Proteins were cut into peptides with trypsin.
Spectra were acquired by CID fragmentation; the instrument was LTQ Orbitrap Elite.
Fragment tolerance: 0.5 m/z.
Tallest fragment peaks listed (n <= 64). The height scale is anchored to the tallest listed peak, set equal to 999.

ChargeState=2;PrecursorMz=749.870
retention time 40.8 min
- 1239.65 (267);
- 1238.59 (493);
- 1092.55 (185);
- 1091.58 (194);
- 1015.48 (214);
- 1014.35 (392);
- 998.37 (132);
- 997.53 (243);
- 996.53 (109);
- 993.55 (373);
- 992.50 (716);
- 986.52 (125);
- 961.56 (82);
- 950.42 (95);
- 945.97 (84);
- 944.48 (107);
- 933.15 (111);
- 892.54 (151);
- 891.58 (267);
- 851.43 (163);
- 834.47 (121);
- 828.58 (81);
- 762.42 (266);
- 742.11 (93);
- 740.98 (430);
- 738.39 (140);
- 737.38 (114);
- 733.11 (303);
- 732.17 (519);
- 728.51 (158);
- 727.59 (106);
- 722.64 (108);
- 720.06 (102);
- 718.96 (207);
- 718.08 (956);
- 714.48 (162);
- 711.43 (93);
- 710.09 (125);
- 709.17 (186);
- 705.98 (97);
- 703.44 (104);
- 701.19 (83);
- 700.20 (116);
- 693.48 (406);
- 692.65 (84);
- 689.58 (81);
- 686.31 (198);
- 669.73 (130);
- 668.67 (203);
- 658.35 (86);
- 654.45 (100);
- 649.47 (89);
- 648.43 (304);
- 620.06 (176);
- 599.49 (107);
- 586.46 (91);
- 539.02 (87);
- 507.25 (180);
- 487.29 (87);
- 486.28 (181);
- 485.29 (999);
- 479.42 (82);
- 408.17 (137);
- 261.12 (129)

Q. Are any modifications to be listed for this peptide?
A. Yes, it carries oxidation on M2 and oxidation on M3.

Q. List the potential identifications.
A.
  LM[+15.9949]M[+15.9949]VTENYPQLK | almost certain, 99%

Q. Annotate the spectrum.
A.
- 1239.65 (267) y10 13C;
- 1238.59 (493) y10;
- 1092.55 (185) unknown;
- 1091.58 (194) y9;
- 1015.48 (214) b8 13C;
- 1014.35 (392) b8;
- 998.37 (132) unknown;
- 997.53 (243) unknown;
- 996.53 (109) unknown;
- 993.55 (373) y8 13C;
- 992.50 (716) y8;
- 986.52 (125) unknown;
- 961.56 (82) unknown;
- 950.42 (95) unknown;
- 945.97 (84) unknown;
- 944.48 (107) unknown;
- 933.15 (111) unknown;
- 892.54 (151) y7 13C;
- 891.58 (267) y7;
- 851.43 (163) b7;
- 834.47 (121) unknown;
- 828.58 (81) unknown;
- 762.42 (266) y6;
- 742.11 (93) unknown;
- 740.98 (430) parent-H2O^2+;
- 738.39 (140) unknown;
- 737.38 (114) b6;
- 733.11 (303) unknown;
- 732.17 (519) unknown;
- 728.51 (158) unknown;
- 727.59 (106) unknown;
- 722.64 (108) unknown;
- 720.06 (102) unknown;
- 718.96 (207) unknown;
- 718.08 (956) unknown;
- 714.48 (162) unknown;
- 711.43 (93) unknown;
- 710.09 (125) unknown;
- 709.17 (186) unknown;
- 705.98 (97) unknown;
- 703.44 (104) unknown;
- 701.19 (83) unknown;
- 700.20 (116) unknown;
- 693.48 (406) y11^2+;
- 692.65 (84) unknown;
- 689.58 (81) unknown;
- 686.31 (198) unknown;
- 669.73 (130) unknown;
- 668.67 (203) unknown;
- 658.35 (86) unknown;
- 654.45 (100) unknown;
- 649.47 (89) y5 13C;
- 648.43 (304) y5;
- 620.06 (176) y10^2+;
- 599.49 (107) unknown;
- 586.46 (91) unknown;
- 539.02 (87) unknown;
- 507.25 (180) b4;
- 487.29 (87) unknown;
- 486.28 (181) y4 13C;
- 485.29 (999) y4;
- 479.42 (82) unknown;
- 408.17 (137) b3;
- 261.12 (129) b2

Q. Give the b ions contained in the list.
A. b2, b3, b4, b6, b7 and b8.

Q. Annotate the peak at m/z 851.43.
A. m/z: 851.43 | Ion: b7 | Description: the first 7 residues (LMMVTEN), charge 1+

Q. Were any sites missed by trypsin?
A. No, none.